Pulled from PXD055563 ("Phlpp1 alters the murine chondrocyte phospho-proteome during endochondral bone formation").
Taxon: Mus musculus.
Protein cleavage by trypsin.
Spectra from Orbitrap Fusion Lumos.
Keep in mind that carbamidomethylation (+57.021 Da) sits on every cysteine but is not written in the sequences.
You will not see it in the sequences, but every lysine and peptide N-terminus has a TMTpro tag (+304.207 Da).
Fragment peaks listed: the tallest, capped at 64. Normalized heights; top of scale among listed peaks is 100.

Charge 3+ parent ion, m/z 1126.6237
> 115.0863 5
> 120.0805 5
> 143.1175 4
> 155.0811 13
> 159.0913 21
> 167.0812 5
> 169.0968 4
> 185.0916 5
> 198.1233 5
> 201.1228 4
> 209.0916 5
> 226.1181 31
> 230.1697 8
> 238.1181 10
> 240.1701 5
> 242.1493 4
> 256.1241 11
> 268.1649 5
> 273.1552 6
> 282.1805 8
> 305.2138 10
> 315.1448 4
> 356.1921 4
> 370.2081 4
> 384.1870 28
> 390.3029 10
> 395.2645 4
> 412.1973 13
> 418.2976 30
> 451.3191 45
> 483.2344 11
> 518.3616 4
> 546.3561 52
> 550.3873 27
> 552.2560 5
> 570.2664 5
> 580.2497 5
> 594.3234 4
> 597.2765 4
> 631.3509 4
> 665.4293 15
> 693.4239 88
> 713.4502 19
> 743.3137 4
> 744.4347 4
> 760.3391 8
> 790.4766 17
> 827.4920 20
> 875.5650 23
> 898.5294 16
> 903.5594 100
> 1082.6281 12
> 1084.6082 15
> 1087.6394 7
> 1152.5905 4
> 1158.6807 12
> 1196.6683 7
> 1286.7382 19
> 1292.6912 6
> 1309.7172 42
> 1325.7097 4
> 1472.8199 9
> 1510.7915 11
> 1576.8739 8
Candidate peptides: {"LQFPLPSAQWSLEPGIPQWANYVK": 0.99}
Modifications: only the fixed ones
Chemical formula: C149[13C]14H243N33[15N]4O40
Cleavages seen: 17 of 23
Protein: Galactokinase (Galk1, Q9R0N0)
Species: Mus musculus
Neutral mass: 3376.849 Da
Order not fixed by the main ion series: P6-S7, S11-E13, P14-I16, P17-Q18
Marked peaks: 903.5594 -> b5, 693.4239 -> b3, 546.3561 -> b2, 451.3191 -> y1, 1309.7172 -> y8, 226.1181 -> internal-PQ, 418.2976 -> b1, 384.1870 -> internal-PSAQ, 550.3873 -> y2, 875.5650 -> a5, 159.0913 -> imm. W, 827.4920 -> y4, 713.4502 -> y3, 1286.7382 -> b9, 790.4766 -> b4, 898.5294 -> y5, 665.4293 -> a3, 1084.6082 -> y6, 412.1973 -> internal-PQW, 155.0811 -> internal-PG, 1158.6807 -> b8, 483.2344 -> internal-PQWA, 390.3029 -> a1, 305.2138 -> whole tag, 1472.8199 -> b10, 760.3391 -> internal-PQWANY, 1576.8739 -> y11, 1087.6394 -> b7, 1292.6912 -> y8-NH3, 268.1649 -> internal-PGI, 167.0812 -> internal-PS-H2O, 185.0916 -> internal-PS, 198.1233 -> internal-PQ-CO, 120.0805 -> imm. F, 570.2664 -> internal-PSAQW, 518.3616 -> a2, 594.3234 -> internal-PLPSAQ, 597.2765 -> internal-PQWAN, 315.1448 -> internal-QW, 201.1228 -> internal-SL